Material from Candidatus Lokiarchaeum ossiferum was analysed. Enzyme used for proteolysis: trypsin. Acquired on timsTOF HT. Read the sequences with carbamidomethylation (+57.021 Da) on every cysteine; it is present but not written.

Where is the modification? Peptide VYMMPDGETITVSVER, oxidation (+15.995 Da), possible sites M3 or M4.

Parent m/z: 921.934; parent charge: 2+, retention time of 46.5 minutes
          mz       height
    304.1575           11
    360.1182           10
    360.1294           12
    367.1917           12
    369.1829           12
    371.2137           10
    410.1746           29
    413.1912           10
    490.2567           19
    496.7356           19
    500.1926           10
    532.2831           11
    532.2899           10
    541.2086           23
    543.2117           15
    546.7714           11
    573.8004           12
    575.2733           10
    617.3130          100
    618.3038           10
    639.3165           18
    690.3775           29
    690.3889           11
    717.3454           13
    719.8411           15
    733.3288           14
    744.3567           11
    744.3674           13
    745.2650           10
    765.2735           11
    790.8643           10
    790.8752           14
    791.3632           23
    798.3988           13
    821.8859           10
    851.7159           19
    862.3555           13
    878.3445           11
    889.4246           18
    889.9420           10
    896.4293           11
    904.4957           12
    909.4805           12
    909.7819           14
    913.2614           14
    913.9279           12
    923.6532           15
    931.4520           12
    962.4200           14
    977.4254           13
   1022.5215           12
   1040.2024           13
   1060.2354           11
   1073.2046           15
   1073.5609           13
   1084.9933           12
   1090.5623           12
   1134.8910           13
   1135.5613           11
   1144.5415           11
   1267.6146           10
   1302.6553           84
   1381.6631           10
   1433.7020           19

ion(s): b3 at 410.1746, y13++ at 717.3454 and y13 at 1433.7020 | fits: M3 | does not fit: M4. The modification is placed on M3, which gives VYM(+15.99)MPDGETITVSVER.

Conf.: fairly high, 95%
Explained peaks:
  1302.6553 y12
  690.3775 y6
  410.1746 b3
  541.2086 b4
  490.2567 y4
  1433.7020 y13
  1073.5609 y10-NH3
  717.3454 y13++
  904.4957 y8
  1090.5623 y10
  304.1575 y2
  500.1926 internal-PDGET
  790.8643 y14++